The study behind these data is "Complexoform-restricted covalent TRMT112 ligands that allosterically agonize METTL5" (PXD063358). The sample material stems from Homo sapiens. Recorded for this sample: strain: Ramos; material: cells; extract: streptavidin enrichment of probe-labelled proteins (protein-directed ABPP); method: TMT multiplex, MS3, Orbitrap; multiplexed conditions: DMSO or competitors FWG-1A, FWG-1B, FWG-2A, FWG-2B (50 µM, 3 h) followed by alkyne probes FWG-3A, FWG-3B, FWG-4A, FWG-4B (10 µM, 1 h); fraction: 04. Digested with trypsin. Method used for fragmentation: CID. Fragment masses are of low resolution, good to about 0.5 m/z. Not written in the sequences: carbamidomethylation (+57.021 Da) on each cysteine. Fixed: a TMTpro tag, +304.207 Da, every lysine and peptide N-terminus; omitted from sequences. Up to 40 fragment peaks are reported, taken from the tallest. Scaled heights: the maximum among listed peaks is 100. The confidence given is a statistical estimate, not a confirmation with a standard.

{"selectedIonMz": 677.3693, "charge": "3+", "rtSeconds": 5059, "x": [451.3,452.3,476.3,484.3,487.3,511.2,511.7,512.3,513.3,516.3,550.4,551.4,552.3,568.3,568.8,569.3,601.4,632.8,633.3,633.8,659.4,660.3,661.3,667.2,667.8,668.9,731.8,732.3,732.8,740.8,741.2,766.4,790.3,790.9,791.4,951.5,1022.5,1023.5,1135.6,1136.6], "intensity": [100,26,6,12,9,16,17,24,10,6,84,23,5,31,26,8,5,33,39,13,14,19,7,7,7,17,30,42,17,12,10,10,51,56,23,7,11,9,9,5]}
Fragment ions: y1 (451.3), b6 2+ (476.3), b7 2+ (511.7), y2 (550.4), y2 M+1 (551.4), b8 2+ (568.3), b9 2+ (633.3), b10-H2O 2+ (667.2), b11-H2O 2+ (731.8), b11 2+ (740.8), y4 (766.4), b12 2+ (790.9), b6 (951.5), b7 (1022.5), b7 M+1 (1023.5), b8 (1135.6), b8 M+1 (1136.6)
Possible identities:
#1 M[Oxidation]ADDVVAIESEVK: 0.99
PTMs: oxidation on M1
Molecular formula: C75[13C]14H150N16[15N]4O30S
Protein: Nesprin-2 (SYNE2, Q8WXH0)
Residues: 3888-3900
Taxon: Homo sapiens
Neutral mass: 2029.086 Da